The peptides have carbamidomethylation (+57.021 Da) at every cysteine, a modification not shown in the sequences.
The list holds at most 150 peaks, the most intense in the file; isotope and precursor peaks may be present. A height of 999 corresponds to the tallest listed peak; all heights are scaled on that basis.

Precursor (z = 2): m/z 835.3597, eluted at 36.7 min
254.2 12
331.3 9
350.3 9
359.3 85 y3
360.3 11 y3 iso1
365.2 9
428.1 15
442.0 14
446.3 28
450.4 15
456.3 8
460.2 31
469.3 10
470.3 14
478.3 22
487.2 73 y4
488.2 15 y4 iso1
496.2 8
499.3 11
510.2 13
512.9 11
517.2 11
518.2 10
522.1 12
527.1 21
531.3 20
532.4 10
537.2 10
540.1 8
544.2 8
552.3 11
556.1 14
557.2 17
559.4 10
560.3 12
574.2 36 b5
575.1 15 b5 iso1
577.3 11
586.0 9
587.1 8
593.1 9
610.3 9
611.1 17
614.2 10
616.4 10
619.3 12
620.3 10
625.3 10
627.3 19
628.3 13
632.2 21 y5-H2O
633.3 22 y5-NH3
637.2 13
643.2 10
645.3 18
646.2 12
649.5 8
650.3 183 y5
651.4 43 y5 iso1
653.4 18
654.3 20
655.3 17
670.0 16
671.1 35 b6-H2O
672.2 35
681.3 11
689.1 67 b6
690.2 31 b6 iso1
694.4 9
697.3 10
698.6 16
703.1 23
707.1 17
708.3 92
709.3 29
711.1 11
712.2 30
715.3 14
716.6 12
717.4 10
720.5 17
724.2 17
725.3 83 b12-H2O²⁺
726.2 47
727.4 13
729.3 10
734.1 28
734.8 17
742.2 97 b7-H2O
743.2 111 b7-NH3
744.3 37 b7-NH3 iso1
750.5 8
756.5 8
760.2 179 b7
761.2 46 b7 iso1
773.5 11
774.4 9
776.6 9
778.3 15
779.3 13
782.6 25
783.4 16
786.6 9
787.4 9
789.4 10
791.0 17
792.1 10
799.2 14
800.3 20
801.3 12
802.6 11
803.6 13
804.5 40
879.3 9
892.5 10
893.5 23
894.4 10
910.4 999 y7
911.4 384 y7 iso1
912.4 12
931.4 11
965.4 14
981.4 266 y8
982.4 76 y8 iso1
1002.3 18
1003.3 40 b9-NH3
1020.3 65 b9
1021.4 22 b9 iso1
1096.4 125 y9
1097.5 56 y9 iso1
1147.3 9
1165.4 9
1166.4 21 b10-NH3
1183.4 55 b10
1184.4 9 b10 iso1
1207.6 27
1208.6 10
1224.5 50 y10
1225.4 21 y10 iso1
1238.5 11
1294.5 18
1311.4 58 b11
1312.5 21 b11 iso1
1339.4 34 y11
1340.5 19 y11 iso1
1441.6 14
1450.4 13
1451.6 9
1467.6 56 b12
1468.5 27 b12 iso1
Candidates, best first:
1. NDTDQDAPYYQRPS | 99%
Monoisotopic mass: 1668.7016 Da | Mass error: +1.9 ppm | Bond coverage: 9 of 13 | Peptide ends: one end was not made by the enzyme | Residues whose order the peaks leave open: N1-T3, P8-Y9, P13-S14

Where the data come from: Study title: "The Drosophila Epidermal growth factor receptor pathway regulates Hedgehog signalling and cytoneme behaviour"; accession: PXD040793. The origin of the sample is Drosophila melanogaster. Sample conditions: material: whole larvae; genotype: act-Gal4, Gal80ts > UAS-Ihog-RFP; treatment: RFP-Trap pull-down of Ihog-RFP; time: 18 h transgene expression; extract: RFP-Trap immunoprecipitate. The proteins had been digested by trypsin. Setup: LTQ Orbitrap Velos, CID. Fragment masses are of low resolution, good to about 0.5 m/z.